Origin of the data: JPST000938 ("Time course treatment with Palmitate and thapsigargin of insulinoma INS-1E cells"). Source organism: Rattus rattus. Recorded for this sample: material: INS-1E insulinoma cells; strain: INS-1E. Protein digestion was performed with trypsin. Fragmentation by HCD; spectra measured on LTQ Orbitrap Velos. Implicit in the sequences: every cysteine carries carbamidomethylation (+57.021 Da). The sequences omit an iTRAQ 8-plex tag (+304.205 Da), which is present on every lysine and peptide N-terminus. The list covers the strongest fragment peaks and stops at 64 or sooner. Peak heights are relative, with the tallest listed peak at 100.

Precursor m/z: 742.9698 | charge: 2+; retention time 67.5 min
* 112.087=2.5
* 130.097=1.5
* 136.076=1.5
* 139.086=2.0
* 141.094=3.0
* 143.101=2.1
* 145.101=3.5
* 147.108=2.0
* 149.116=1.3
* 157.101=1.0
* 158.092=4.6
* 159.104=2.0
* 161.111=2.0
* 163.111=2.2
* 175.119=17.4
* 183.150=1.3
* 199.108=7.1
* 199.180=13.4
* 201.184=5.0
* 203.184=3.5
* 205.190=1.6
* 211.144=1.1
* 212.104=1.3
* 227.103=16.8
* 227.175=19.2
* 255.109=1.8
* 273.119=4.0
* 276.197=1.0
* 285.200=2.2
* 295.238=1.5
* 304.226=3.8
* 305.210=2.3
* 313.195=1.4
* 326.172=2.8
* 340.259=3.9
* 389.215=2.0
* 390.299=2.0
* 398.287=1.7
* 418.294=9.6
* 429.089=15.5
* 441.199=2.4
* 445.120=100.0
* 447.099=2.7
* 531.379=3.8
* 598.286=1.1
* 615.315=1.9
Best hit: LLLLLPEVDR (confidence 99%)
Chemical formula: C62[13C]7H121N16[15N]O18; Precursor mass error: -2.0 ppm; Intensity explained: 18%
Fragment annotation:
y1	175.119
b1	418.294
y1-NH3	158.092
y2-NH3	273.119
b2	531.379
Imm-R-NH3	112.087
tag ion	305.210
a1	390.299
y3	389.215
y5	615.315
y5-NH3	598.286